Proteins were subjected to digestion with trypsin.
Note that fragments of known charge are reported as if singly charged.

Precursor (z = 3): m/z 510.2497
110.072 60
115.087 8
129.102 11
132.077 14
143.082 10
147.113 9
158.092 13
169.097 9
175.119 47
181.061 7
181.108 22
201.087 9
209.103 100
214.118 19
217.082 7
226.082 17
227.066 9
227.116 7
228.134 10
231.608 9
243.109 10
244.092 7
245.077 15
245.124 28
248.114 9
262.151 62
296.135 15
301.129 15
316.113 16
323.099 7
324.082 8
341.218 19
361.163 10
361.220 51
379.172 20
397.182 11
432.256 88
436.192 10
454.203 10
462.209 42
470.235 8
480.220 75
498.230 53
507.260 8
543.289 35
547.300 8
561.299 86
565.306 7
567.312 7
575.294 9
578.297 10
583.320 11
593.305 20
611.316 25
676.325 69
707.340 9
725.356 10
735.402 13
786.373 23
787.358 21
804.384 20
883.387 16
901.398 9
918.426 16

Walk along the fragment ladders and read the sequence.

Precursor: m/z 510.2497; charge: 3+; neutral mass: 1527.727 Da.

y ladder, starting at 19.018 for water plus a proton, read from the C-terminus:
y1 175.119: +156.101 = R
y2 262.151: +87.032 = S
y3 361.220: +99.069 = V
y4 432.256: +71.036 = A
y5 561.299: +129.043 = E
y6 676.325: +115.026 = D
y7 804.384: +128.059 = Q
y8 918.426: +114.042 = N
MH+ - last y ion: 610.31 = a stretch of undetermined residues

b ions read from the N-terminal end; the starting point is a proton (1.007):
b2 209.103: +208.096 = a gap that may be A + H (this step gives no order)
b3 296.135: +87.032 = S
b4 397.182: +101.047 = T
b5 498.230: +101.048 = T
b6 611.316: +113.086 = L/I
b7 725.356: +114.040 = N

The steps fix [gap 208.096]STTLNQDEAVSR, where a mass stands for residues that they leave open. Mass does not tell L from I, so L stands for either.

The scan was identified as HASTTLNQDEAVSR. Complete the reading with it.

208.096 = HA (calculated 208.096)
Total: 1527.728 Da calculated, 1527.727 Da from the precursor.

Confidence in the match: 0.99
Fragment assignments:
mz,ion
175.12,y1
262.15,y2
361.22,y3
432.26,y4
561.30,y5
676.33,y6
804.38,y7
918.43,y8
209.10,b2
296.14,b3
397.18,b4
498.23,b5
611.32,b6
725.36,b7
158.09,y1-NH3
245.12,y2-NH3
543.29,y5-H2O
786.37,y7-H2O
787.36,y7-NH3
901.40,y8-NH3
379.17,b4-H2O
480.22,b5-H2O
593.31,b6-H2O
181.11,a2
470.24,a5
583.32,a6
201.09,internal EA
217.08,internal DE-CO
227.07,internal DE-H2O
228.13,internal LN
243.11,internal NQ
244.09,internal QD
245.08,internal DE
316.11,internal DEA
110.07,imm H